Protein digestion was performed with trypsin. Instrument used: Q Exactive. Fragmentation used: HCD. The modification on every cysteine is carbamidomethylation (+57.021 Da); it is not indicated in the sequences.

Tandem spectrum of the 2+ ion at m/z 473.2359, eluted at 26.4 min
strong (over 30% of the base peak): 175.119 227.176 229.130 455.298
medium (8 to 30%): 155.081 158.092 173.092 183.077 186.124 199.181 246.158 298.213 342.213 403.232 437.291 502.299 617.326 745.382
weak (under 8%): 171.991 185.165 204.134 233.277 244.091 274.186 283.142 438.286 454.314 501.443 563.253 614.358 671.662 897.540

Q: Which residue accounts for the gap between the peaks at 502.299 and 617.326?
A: The spacing comes out at 115.027. That corresponds to aspartate (D), residue mass 115.027.

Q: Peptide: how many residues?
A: Residues: 9.

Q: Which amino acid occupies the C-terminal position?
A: Arginine, written R.

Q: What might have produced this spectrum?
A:
#1 EAGADVEVR, probability 0.99

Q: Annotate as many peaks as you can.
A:
y1+: 175.119
y2+: 274.186
y3+: 403.232
y4+: 502.299
y5+: 617.326
y7+: 745.382
y1-NH3+: 158.092
b2-H2O+: 183.077
a2+: 173.092
int. GAD: 244.091

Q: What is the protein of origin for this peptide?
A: UDP-N-acetylglucosamine 1-carboxyvinyltransferase (murA, O67315), residues 140 to 148.

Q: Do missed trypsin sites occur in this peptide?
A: Zero.

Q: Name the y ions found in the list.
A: y1, y2, y3, y4, y5 and y7.

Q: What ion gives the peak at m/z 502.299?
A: What appears at m/z 502.299 is y4+, namely the last 4 residues (VEVR), charge 1+.